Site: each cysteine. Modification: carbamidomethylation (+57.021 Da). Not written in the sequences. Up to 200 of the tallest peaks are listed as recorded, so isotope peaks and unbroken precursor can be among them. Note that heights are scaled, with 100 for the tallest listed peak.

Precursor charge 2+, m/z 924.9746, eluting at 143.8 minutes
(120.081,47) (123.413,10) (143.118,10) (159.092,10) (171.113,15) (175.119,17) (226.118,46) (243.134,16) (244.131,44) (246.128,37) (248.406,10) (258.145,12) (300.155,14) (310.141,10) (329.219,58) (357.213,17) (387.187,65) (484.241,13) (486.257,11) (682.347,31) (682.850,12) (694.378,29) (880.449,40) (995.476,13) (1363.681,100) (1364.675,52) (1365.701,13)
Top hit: VSGLEPATVDWAFDLTK (prob. 90%)
Mods: none; Molecular formula: C85H129N19O27; Calculated mass: 1847.9305 Da; Precursor error: +2.2 ppm; Share of listed intensity explained: 87%; Bonds covered: 6 of 16; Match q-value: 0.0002; Source protein: N-alpha-acetyltransferase 40 (NAA40, Q86UY6); Organism: Homo sapiens; Precursor neutral mass: 1847.935 Da
Fragment assignments:
- F immonium, 120.081
- internal GL-CO, 143.118
- W immonium, 159.092
- internal GL, 171.113
- b3-H2O, 226.118
- internal LE, 243.134
- b3, 244.131
- internal SGL, 258.145
- internal GLE, 300.155
- a4, 329.219
- b4, 357.213
- internal SGLE, 387.187
- internal PATVD, 484.241
- b5, 486.257
- y12^2, 682.347
- y12^2 isotope, 682.850
- y6, 694.378
- y7, 880.449
- y8, 995.476
- y12, 1363.681
- y12 isotope, 1364.675

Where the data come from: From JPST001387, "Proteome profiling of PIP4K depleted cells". Sample source (organism): Homo sapiens. Sample details: strain: U2OS; material: cells. Proteins were proteolysed with trypsin. Acquisition was done on Q Exactive.